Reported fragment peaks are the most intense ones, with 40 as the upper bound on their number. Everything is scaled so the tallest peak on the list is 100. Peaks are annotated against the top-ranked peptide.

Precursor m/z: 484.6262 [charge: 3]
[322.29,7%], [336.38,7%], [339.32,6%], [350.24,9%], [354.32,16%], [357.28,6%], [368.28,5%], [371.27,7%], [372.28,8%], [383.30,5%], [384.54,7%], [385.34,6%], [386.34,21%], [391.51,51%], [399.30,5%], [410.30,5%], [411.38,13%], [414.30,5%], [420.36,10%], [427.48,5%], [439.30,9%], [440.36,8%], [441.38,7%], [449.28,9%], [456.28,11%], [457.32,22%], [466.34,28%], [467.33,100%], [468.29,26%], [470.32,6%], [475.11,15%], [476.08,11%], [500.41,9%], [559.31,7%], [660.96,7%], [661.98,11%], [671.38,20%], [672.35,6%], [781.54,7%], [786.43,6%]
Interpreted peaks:
500.41	y4
781.54	y7
391.51	y7²⁺
661.98	y12²⁺
671.38	b6
336.38	b6²⁺
420.36	b8²⁺
660.96	b12²⁺
411.38	b8-H2O²⁺
672.35	b6 13C
Best hit: ERTGNIPALVRLL
ID confidence: 0.80

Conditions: The sample material stems from Homo sapiens. Experimental condition: strain: MCF-10A; material: cells, GFP-CELF1 immunoprecipitate gel band; genotype: overexpression of GFP-tagged wild-type CELF1; extract: chymotrypsin digest. Digestion: chymotrypsin. Acquisition: CID on Orbitrap Fusion Lumos. The fragment scans are low resolution (about ±0.5 m/z).